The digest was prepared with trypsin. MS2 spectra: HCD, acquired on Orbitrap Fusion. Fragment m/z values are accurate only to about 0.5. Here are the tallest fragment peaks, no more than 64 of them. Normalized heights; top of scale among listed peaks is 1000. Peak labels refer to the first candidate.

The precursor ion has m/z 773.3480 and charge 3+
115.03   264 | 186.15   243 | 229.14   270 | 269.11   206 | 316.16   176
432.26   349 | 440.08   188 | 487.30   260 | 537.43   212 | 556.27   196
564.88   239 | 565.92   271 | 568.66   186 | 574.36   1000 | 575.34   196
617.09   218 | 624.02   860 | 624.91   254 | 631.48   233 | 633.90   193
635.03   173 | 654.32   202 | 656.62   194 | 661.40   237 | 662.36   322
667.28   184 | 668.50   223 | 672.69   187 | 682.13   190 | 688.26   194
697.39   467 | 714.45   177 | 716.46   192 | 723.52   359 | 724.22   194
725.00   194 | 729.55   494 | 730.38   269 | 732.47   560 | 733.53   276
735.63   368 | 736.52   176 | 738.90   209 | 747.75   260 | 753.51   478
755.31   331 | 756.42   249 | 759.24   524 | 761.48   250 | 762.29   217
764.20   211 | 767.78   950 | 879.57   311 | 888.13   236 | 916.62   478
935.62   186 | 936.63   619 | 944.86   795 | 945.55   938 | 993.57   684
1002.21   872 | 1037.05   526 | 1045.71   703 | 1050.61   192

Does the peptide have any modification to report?
Yep: acetylation on the N-terminus.

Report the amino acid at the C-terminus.
Lysine (K)

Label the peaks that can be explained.
229.14: b2, 316.16: b3, 432.26: y3, 487.30: b5, 574.36: y10++, 631.48: y11++, 654.32: b14-H2O++, 661.40: y5, 668.50: y19+++, 688.26: y12++, 697.39: y20+++, 714.45: y6-H2O, 732.47: y6, 733.53: y6 iso1, 767.78: prec-H2O+++, 879.57: y7, 888.13: y16++, 916.62: y17++, 944.86: y18++, 993.57: y8, 1002.21: y19++, 1045.71: y20++, 1050.61: y9

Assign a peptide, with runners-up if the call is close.
(+42.01)-ADSNGGGGRENNPGNFANDREK
Confidence: 90%

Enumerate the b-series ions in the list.
b2, b3 and b5.

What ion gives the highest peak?
m/z: 574.36 | Ion: y10++ | Description: the last 10 residues (PGNFANDREK), charge 2+

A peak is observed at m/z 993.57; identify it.
m/z 993.57 is labelled y8, which refers to the last 8 residues (NFANDREK), charge 1+.